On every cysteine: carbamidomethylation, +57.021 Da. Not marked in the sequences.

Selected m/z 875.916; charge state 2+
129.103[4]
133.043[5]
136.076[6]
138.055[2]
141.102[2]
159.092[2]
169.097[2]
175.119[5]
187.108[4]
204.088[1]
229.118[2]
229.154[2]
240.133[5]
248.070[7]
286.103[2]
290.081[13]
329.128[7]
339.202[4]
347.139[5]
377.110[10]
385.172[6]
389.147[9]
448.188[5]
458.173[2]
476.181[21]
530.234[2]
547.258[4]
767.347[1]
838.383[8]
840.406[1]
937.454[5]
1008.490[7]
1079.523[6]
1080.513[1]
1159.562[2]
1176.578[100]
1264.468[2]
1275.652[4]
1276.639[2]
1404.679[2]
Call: VSCEVPAAVAN[Ammonia-loss]GFYAGR
Confidence: low, 60%
Other contenders: none
Neutral mass: 1749.817 Da
Labelled peaks: 175.12 is y1 | 767.35 is y7 | 838.38 is y8 | 937.45 is y9 | 1008.49 is y10 | 1079.52 is y11 | 1176.58 is y12 | 1275.65 is y13 | 1404.68 is y14 | 187.11 is b2 | 347.14 is b3 | 476.18 is b4 | 1159.56 is y12-NH3 | 169.10 is b2-H2O | 329.13 is b3-H2O | 458.17 is b4-H2O | 448.19 is a4 | 229.12 is int. EV | 240.13 is int. PAA | 248.07 is int. SC | 290.08 is int. CE | 339.20 is int. VPAA | 377.11 is int. SCE | 389.15 is int. CEV | 133.04 is imm C(cam) | 136.08 is imm Y

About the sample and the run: The origin of the sample is Dreissena polymorpha. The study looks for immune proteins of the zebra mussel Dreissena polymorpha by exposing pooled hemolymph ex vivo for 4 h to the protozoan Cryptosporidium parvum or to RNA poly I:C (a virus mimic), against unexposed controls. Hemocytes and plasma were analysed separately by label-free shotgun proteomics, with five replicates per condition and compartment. Digestion of the proteins employed trypsin. Spectrometer: Q Exactive HF.